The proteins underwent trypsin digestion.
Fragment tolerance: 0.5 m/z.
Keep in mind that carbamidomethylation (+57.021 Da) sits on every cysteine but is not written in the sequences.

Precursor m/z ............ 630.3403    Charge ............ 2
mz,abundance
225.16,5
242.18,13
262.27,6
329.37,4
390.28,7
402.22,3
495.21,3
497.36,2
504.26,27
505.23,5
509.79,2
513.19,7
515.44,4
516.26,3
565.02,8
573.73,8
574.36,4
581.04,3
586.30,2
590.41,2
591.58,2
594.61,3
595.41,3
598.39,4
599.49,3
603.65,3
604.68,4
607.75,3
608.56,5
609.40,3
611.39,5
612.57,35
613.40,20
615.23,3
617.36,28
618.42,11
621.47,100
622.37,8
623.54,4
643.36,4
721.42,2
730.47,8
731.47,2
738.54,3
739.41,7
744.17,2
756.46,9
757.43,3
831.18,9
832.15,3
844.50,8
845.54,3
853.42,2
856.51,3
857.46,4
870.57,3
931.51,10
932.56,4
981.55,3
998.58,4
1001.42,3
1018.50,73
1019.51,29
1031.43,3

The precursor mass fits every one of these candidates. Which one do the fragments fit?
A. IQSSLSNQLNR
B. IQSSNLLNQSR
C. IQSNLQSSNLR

B fits best. b and y ion matches: 10 for A, 16 for B and 7 for C.

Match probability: 0.99
Peak labels:
621.47,parent-H2O^2+
1018.50,y9
1019.51,y9 13C
617.36,y5
504.26,y4
242.18,b2
618.42,y5 13C
931.51,y8
756.46,b7
730.47,y6
844.50,y7
513.19,b5-NH3
739.41,b7-NH3
390.28,y3
262.27,y2
505.23,y4 13C
225.16,b2-NH3
932.56,y8 13C
643.36,b6
998.58,b9
870.57,b8
981.55,b9-NH3
757.43,b7 13C
845.54,y7 13C
738.54,b7-H2O
853.42,b8-NH3
731.47,y6 13C